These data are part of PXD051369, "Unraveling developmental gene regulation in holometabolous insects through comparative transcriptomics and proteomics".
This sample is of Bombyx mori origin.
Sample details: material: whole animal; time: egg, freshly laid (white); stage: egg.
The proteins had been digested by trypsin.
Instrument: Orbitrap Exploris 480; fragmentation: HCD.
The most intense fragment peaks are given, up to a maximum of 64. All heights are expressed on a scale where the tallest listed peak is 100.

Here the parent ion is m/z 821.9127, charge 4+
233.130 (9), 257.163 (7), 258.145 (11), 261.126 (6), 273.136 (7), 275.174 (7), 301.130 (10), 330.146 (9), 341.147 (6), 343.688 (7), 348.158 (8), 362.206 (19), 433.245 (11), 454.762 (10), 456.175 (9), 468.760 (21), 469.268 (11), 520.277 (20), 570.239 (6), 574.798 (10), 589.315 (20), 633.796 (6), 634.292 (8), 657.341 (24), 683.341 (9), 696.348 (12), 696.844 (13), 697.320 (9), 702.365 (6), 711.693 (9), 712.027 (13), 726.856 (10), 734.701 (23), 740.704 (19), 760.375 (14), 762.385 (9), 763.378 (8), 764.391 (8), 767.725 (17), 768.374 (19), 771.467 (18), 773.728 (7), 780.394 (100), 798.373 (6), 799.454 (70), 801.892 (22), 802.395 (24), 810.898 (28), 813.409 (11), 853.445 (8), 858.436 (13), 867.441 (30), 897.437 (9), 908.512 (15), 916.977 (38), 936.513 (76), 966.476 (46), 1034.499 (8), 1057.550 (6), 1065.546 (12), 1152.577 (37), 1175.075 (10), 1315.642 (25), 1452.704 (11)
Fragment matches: y7 (780.394), b7 (936.513), b6 (799.454), y8 (966.476), b15++ (916.977), y10 (1152.577), b14++ (867.441), b13++ (810.898), y11 (1315.642), b13-H2O++ M+1 (802.395), b16+++ (657.341), b13-H2O++ (801.892), b7++ (468.760), y5 (520.277), b4 (589.315), y3 (362.206), b18+++ (740.704), a7 (908.512), b12++ (760.375), b14-H2O++ (858.436), b17+++ M+1 (712.027), b11++ M+1 (696.844), b11++ (696.348), y9 (1065.546), y12 (1452.704), y2-NH3 (258.145), y4 (433.245), y12++ (726.856), b9++ (574.798), int HY (301.130), y20++ (1175.075), int PYS-H2O (330.146), b17+++ (711.693), y6 (683.341), int PY-CO (233.130), int PDQD (456.175), y7-H2O (762.385), int PYSASQ (634.292), int PYS (348.158), int HY-CO (273.136), y2-H2O (257.163), b19+++ (773.728), b5++ (343.688), y2 (275.174), int PDQ (341.147), int PY (261.126)
Top hit: (+57.02)-FRVEPLHPDQDQTLVHYSVWPYSASQK
Assignment confidence: 50%
Competing matches: FRVE(+57.02)PLHPDQDQTLVHYSVWPYSASQK (15%)
The fragments leave the site open.